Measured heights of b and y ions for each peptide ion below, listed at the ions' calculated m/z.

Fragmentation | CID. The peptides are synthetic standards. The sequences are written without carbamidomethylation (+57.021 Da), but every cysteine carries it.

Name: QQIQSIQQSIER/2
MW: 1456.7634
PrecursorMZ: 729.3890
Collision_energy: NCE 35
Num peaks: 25
257.124 4 b2
304.162 15 y2
370.208 10 b3
380.701 1 y6++
417.246 11 y3
437.243 1 y7++
498.267 4 b4
504.278 37 y4
544.788 17 y9++
585.299 3 b5
601.330 10 y10++
632.336 39 y5
665.360 3 y11++
698.383 7 b6
760.395 100 y6
826.442 4 b7
873.479 20 y7
954.500 5 b8
960.511 80 y8
1041.532 2 b9
1088.569 33 y9
1154.616 3 b10
1201.654 18 y10
1283.659 5 b11
1329.712 1 y11

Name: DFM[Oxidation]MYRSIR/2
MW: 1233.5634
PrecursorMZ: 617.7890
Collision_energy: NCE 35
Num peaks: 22
175.119 4 y1
263.103 4 b2
266.172 1 y4++
288.203 5 y2
347.703 2 y5++
375.235 8 y3
410.138 8 b3
413.224 6 y6++
474.191 4 b7++
486.741 6 y7++
530.733 6 b8++
531.336 5 y4
541.179 3 b4
560.276 100 y8++
694.399 3 y5
704.242 5 b5
825.440 4 y6
860.343 5 b6
947.375 3 b7
972.475 2 y7
1060.459 14 b8
1119.544 1 y8

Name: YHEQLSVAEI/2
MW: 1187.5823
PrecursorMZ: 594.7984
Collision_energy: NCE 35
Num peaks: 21
261.145 9 y2
301.130 2 b2
332.182 18 y3
336.161 1 b5++
379.677 1 b6++
429.211 4 b7++
430.172 2 b3
431.250 8 y4
464.730 16 b8++
513.267 1 y9++
518.282 12 y5
529.251 100 b9++
558.231 7 b4
631.366 4 y6
671.315 18 b5
758.347 12 b6
759.425 5 y7
857.415 41 b7
888.467 1 y8
928.452 38 b8
1057.495 29 b9

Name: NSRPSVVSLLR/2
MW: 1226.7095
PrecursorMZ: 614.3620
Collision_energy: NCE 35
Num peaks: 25
175.119 4 y1
202.082 4 b2
288.203 3 y2
294.197 2 y5++
358.183 27 b3
387.248 1 y7++
401.287 2 y3
414.222 5 b8++
435.774 4 y8++
455.236 4 b4
470.764 5 b9++
488.319 8 y4
513.825 11 y9++
542.268 6 b5
557.341 12 y10++
587.388 39 y5
641.337 5 b6
686.456 8 y6
740.405 12 b7
773.488 5 y7
827.437 9 b8
870.541 100 y8
940.521 21 b9
1026.642 6 y9
1053.605 30 b10

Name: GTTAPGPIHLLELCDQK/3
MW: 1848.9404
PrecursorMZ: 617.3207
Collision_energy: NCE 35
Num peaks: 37
260.124 1 b3
275.171 1 y2
275.618 1 y4++
331.161 6 b4
332.160 1 y5++
390.198 1 y3
396.681 1 y6++
428.214 1 b5
453.223 1 y7++
485.235 1 b6
509.766 1 y8++
529.803 1 b11++
550.229 1 y4
578.295 1 y9++
582.288 1 b7
594.325 1 b12++
650.867 1 b13++
663.313 1 y5
683.363 1 y11++
695.372 1 b8
711.874 2 y12++
730.882 1 b14++
760.401 100 y13++
788.395 1 b15++
792.356 1 y6
795.919 8 y14++
832.431 1 b9
846.443 8 y15++
896.967 1 y16++
905.440 1 y7
945.515 1 b10
1018.524 1 y8
1058.599 1 b11
1155.583 1 y9
1187.642 1 b12
1268.667 1 y10
1300.726 1 b13

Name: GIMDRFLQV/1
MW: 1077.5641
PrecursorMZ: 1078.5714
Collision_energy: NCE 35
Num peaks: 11
359.229 1 y3
417.180 3 b4
506.297 1 y4
573.281 19 b5
662.398 100 y5
720.350 6 b6
777.425 4 y6
833.434 12 b7
908.466 2 y7
961.492 41 b8
1021.550 1 y8

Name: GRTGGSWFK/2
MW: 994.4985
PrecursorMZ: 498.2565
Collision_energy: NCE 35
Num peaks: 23
147.113 11 y1
214.130 6 b2
215.114 1 b5++
284.150 1 y4++
294.181 32 y2
312.661 1 y5++
315.178 2 b3
341.171 1 y6++
351.670 6 b7++
372.199 1 b4
391.695 1 y7++
425.204 6 b8++
429.220 5 b5
469.746 13 y8++
480.261 27 y3
516.253 12 b6
567.293 2 y4
624.314 2 y5
681.336 7 y6
702.332 94 b7
782.383 18 y7
849.400 100 b8
938.484 1 y8

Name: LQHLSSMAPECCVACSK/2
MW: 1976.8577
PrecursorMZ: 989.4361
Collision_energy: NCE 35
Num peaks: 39
379.209 11 b3
394.175 3 y3
434.721 1 b8++
465.213 5 y4
483.247 1 b9++
492.293 7 b4
564.281 2 y5
579.325 6 b5
591.241 1 y10++
656.761 2 y11++
666.357 8 b6
700.277 3 y12++
707.799 3 b12++
724.312 6 y6
743.793 2 y13++
757.333 3 b13++
792.852 5 b14++
797.397 18 b7
800.335 5 y14++
868.435 100 b8
868.865 100 y15++
872.867 3 b15++
884.342 16 y7
916.383 18 b16++
932.894 10 y16++
965.487 7 b9
1013.385 13 y8
1094.530 4 b10
1110.438 84 y9
1181.475 39 y10
1254.561 22 b11
1312.515 11 y11
1399.547 17 y12
1486.579 25 y13
1513.660 12 b13
1584.697 4 b14
1599.663 6 y14
1744.727 1 b15
1831.759 18 b16

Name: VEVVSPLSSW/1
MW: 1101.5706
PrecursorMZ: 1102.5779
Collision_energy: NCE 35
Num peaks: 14
328.187 1 b3
379.161 4 y3
427.255 1 b4
492.245 1 y4
514.287 3 b5
589.298 100 y5
611.340 2 b6
676.330 59 y6
724.424 19 b7
775.398 11 y7
811.456 18 b8
874.467 9 y8
898.488 33 b9
1003.509 1 y9

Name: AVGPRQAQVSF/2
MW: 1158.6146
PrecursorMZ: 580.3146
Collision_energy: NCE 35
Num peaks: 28
166.086 2 y1
171.113 1 b2
228.134 1 b3
241.148 1 b5++
253.118 38 y2
305.177 1 b6++
325.187 1 b4
340.696 1 b7++
352.187 9 y3
404.725 20 b8++
418.225 1 y7++
454.259 50 b9++
466.751 7 y8++
480.245 8 y4
481.288 4 b5
495.262 35 y9++
497.775 100 b10++
551.282 2 y5
609.347 3 b6
679.341 1 y6
680.384 8 b7
808.442 33 b8
835.442 1 y7
907.511 66 b9
932.495 1 y8
989.516 5 y9
994.543 4 b10
1088.585 1 y10

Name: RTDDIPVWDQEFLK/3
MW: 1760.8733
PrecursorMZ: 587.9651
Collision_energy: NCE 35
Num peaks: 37
187.095 1 b3++
258.156 1 b2
260.197 5 y2
268.658 1 y4++
301.151 2 b5++
332.687 1 y5++
349.677 72 b6++
373.183 1 b3
390.200 3 y6++
399.211 29 b7++
407.265 8 y3
483.240 93 y7++
488.210 13 b4
492.251 27 b8++
536.308 7 y4
549.764 5 b9++
581.301 52 y9++
601.294 100 b5
613.794 4 b10++
637.843 1 y10++
664.366 11 y5
678.315 11 b11++
695.356 1 y11++
698.347 1 b6
751.849 21 b12++
752.870 6 y12++
779.393 35 y6
797.415 69 b7
803.393 1 y13++
808.391 79 b13++
965.473 61 y7
983.495 2 b8
1064.541 6 y8
1098.521 1 b9
1161.594 4 y9
1355.623 1 b11
1502.691 1 b12

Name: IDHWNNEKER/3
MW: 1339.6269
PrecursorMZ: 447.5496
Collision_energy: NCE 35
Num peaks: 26
175.119 25 y1
216.632 5 y3++
229.118 12 b2
281.153 4 y4++
304.162 18 y2
333.653 1 b5++
338.175 7 y5++
366.177 43 b3
390.675 2 b6++
395.196 24 y6++
432.257 30 y3
455.196 1 b7++
488.236 95 y7++
519.244 2 b8++
552.257 5 b4
556.765 100 y8++
561.299 8 y4
583.765 28 b9++
614.279 70 y9++
666.299 3 b5
675.342 3 y5
780.342 3 b6
789.385 5 y6
909.385 5 b7
975.464 4 y7
1037.480 1 b8